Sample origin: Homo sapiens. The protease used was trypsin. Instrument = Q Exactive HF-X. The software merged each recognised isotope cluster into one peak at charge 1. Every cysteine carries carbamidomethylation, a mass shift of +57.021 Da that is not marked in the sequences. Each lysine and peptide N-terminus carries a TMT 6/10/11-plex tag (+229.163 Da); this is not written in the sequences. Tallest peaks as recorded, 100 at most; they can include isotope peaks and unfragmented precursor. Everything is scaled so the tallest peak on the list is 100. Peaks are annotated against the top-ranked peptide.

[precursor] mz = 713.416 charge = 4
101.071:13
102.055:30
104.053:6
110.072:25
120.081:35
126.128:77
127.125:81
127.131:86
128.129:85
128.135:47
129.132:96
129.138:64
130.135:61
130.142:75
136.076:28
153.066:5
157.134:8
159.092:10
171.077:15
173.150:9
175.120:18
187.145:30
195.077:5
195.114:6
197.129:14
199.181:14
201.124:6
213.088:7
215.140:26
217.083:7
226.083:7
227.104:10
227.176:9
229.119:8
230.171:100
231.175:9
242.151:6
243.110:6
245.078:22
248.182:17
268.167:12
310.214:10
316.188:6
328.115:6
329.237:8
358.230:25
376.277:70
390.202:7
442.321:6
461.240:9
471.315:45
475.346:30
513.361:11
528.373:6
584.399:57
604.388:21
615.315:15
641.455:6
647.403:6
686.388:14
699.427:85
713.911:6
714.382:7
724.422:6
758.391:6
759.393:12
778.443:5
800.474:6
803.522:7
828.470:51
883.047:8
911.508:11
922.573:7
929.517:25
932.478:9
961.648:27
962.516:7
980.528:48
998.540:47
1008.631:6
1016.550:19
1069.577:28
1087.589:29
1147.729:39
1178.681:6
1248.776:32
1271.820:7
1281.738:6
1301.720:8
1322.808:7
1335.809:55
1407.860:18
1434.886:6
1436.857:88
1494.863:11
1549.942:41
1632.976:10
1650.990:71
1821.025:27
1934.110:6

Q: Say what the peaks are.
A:
376.277: y1
475.346: y2
604.388: y3
961.648: y4
1147.729: y5
1248.776: y6
1335.809: y7
1436.857: y8
1549.942: y9
1650.990: y10
358.230: b1
471.315: b2
584.399: b3
699.427: b4
828.470: b5
929.517: b6
1016.550: b7
1087.589: b8
1301.720: b10
1632.976: y10-H2O
911.508: b6-H2O
998.540: b7-H2O
1069.577: b8-H2O
800.474: a5
187.145: int IT-CO
197.129: int IT-H2O
199.181: int LL-CO
201.124: int LD-CO
215.140: int IT
217.083: int DE-CO
227.176: int LL
229.119: int LD
245.078: int DE
316.188: int TLT
101.071: imm(Q)
102.055: imm(E)
159.092: imm(W)
230.171: whole tag
126.128: reporter
127.125: reporter
127.131: reporter
128.129: reporter
128.135: reporter
129.132: reporter
129.138: reporter
130.135: reporter
130.142: reporter
231.175: whole tag M+1

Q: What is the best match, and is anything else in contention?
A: QLLDETSAITLTSTWKEVK
Confidence in the match: 99%

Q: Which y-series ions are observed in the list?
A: y1, y2, y3, y4, y5, y6, y7, y8, y9 and y10.

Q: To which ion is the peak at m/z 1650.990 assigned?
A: m/z 1650.990 corresponds to y10, i.e. the last 10 residues (TLTSTWKEVK), charge 1+.

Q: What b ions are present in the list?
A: b1, b2, b3, b4, b5, b6, b7, b8 and b10.

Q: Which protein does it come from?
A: Transcription elongation regulator 1 (TCERG1, O14776), residues 963 to 981.